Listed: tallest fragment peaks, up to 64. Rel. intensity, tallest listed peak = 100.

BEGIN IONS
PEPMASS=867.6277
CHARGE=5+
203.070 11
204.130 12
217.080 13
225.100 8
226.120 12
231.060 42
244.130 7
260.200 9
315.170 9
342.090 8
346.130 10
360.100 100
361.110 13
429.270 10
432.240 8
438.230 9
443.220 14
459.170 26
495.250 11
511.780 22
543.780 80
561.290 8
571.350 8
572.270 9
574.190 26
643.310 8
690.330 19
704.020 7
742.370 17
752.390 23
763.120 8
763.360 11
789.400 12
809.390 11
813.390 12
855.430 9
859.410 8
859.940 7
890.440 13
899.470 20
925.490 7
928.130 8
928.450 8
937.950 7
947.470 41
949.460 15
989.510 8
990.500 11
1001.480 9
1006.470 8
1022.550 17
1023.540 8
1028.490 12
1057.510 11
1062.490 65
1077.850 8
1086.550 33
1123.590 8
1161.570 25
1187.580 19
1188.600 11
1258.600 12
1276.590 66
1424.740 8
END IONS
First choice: ADKQEAVFENLDKPGETHVIHYEM[Oxidation]LHVTPPM[Oxidation]SSPDVLK
ID confidence: high, 90%
Modifications: oxidation on M24 and oxidation on M31
Chemical formula: C191H297N49O62S2
Calculated mass: 4333.1035 Da
Bond coverage: 11 of 37
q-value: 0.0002
Source protein: Sulfide:quinone oxidoreductase, mitochondrial (Sqor, A0A9K3Y7D1)
Location: 268-305
Order taken from the database: A1-K3, F8-K13, P14-V27, P30-S33, P34-V36, L37-K38
Peak labels: 260.20 y_2, 315.17 b_3, 443.22 b_4, 495.25 y_9^2+, 511.78 y_10-64^2+, 543.78 y_10^2+, 571.35 y_5, 572.27 b_5, 643.31 b_6, 742.37 b_7, 813.39 b_15-17^2+, 928.45 b_17-17^2+, 949.46 y_25^3+, 989.51 y_9, 1022.55 y_10-64, 1086.55 y_10, 1187.58 y_11

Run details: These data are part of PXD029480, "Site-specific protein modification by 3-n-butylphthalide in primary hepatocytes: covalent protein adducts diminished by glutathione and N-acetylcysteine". Sample origin: Rattus norvegicus. The digest was prepared with trypsin. Measured on Q Exactive HF-X.